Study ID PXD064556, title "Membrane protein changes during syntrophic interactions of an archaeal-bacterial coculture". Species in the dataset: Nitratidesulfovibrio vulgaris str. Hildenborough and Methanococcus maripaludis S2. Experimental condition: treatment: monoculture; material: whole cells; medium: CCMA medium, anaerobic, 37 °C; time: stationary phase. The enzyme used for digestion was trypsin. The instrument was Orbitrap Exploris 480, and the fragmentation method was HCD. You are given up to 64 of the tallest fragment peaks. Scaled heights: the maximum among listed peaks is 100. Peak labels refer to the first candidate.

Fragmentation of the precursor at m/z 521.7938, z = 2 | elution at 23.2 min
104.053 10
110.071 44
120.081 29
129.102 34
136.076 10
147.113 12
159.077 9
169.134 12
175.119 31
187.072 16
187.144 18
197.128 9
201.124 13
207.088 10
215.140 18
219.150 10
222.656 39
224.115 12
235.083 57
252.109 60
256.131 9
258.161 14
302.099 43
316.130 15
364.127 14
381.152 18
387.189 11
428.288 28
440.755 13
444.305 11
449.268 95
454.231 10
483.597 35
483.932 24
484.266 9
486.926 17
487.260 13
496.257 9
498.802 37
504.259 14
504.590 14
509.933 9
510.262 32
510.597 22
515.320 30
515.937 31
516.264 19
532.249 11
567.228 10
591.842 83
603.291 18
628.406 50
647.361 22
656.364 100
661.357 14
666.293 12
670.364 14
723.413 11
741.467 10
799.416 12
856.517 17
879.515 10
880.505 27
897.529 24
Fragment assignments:
  147.113 y1 +K
  428.288 y4 +PAL
  515.320 y5 +S
  258.161 y5++
  628.406 y6 +I
  856.517 y8 +DI
  187.072 b2 +AD
  302.099 b3 +D
  129.102 y1-H2O
  510.262 b5-H2O
  159.077 a2
Call: ADDIISPALK 99%
Monoisotopic mass: 1041.5706 Da
Error: +2.3 ppm
Share of listed intensity explained: 19%
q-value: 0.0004
Likely interfering peptide: NHEWVPIQDLRR, charge 3, m/z 521.61; its peaks: y1 175.119, b2 252.109, b3 381.152, y3 444.305, b4 567.228, y7 897.529